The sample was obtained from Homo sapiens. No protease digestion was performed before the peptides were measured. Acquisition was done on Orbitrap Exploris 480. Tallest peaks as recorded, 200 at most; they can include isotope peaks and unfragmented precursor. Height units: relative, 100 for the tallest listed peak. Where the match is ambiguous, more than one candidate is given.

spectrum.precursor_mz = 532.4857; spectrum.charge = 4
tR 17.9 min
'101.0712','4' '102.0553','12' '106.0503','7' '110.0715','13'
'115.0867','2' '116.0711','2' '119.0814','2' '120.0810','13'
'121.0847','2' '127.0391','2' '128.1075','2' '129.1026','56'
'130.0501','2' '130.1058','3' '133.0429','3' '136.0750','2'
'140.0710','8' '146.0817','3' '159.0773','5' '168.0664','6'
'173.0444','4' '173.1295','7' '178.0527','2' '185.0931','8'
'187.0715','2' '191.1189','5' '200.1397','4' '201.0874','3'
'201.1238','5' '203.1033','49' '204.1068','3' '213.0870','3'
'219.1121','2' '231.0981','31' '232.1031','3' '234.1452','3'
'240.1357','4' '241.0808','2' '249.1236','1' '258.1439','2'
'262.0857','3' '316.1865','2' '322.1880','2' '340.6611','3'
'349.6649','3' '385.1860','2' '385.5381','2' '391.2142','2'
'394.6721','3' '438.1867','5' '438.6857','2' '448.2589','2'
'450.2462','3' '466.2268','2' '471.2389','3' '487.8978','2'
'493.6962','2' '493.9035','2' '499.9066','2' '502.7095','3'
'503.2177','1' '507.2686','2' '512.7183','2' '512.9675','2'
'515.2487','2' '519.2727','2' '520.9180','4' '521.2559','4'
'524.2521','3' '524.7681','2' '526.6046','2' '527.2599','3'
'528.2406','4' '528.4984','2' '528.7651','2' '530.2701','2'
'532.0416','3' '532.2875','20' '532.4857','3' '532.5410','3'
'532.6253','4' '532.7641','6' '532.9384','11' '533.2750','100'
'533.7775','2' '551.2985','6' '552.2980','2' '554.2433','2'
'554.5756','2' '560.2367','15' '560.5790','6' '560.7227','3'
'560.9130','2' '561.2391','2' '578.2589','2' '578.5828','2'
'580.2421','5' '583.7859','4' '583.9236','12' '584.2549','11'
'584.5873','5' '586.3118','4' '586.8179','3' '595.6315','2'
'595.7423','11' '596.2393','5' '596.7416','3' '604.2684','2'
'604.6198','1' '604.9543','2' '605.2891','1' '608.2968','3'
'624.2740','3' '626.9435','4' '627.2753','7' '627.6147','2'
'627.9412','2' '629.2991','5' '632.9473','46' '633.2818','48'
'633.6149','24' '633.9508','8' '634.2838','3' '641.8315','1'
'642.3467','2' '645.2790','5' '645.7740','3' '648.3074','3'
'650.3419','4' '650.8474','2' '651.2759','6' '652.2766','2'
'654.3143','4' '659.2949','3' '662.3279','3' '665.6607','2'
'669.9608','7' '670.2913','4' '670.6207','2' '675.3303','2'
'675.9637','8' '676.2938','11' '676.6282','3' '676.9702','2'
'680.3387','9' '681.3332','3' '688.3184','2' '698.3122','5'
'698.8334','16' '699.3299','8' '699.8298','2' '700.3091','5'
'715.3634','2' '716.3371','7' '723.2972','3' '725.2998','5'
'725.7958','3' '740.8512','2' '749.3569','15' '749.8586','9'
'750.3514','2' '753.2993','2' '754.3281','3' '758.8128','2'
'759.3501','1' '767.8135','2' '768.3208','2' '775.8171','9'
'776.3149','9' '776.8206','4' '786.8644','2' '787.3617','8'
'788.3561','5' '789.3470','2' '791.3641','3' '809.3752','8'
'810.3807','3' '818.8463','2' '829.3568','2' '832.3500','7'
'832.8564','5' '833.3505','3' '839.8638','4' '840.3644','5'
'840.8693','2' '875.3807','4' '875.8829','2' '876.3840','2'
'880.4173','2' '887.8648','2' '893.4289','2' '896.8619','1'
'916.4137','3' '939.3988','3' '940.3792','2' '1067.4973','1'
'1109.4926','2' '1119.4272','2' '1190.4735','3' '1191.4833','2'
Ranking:
  TEFAKTC(cam)VADESHAGC(cam)EKS, probability 99%
Modifications: carbamidomethylation on C7 and carbamidomethylation on C16; Elemental formula: C86H135N25O34S2; Calculated mass: 2125.9045 Da; Error: +4.3 ppm; Protein: Albumin (ALB, P02769); Protein positions: 71-89; Organism: Bos taurus; Measured neutral mass: 2125.914 Da; Residues the ladder does not order: G15-E17
Peaks accounted for:
203.1033 → a2
633.2818 → y17^3 iso1
632.9473 → y17^3
231.0981 → b2
633.6149 → y17^3 iso2
120.0810 → imm. F
110.0715 → imm. H
102.0553 → imm. E
583.9236 → y16^3
595.7423 → y11^2
676.2938 → y18^3 iso1
584.2549 → y16^3 iso1
776.3149 → y14^2 iso1
775.8171 → y14^2
675.9637 → y18^3
633.9508 → y17^3 iso3
106.0503 → y1
651.2759 → y6
438.1867 → y8^2
645.2790 → y12^2
580.2421 → y5
596.2393 → y11^2 iso1
725.2998 → y13^2
840.3644 → y15^2 iso1
584.5873 → y16^3 iso2
191.1189 → internal FA-CO
159.0773 → internal AD-CO
839.8638 → y15^2
240.1357 → internal EK-H2O
776.8206 → y14^2 iso2
875.3807 → y8
200.1397 → internal AK
394.6721 → y7^2
232.1031 → b2 iso1
532.4857 → parent^4
133.0429 → imm. C(cam)
725.7958 → y13^2 iso1
213.0870 → b2-H2O
234.1452 → y2
204.1068 → a2 iso1
1190.4735 → y11
262.0857 → internal TC(cam)
676.6282 → y18^3 iso2
596.7416 → y11^2 iso2
502.7095 → y9^2
1191.4833 → y11 iso1
187.0715 → internal AD
438.6857 → y8^2 iso1
652.2766 → y6 iso1
448.2589 → internal FAKT
840.8693 → y15^2 iso2
1119.4272 → y10
876.3840 → y8 iso1
219.1121 → internal FA
258.1439 → internal EK
121.0847 → imm. F iso1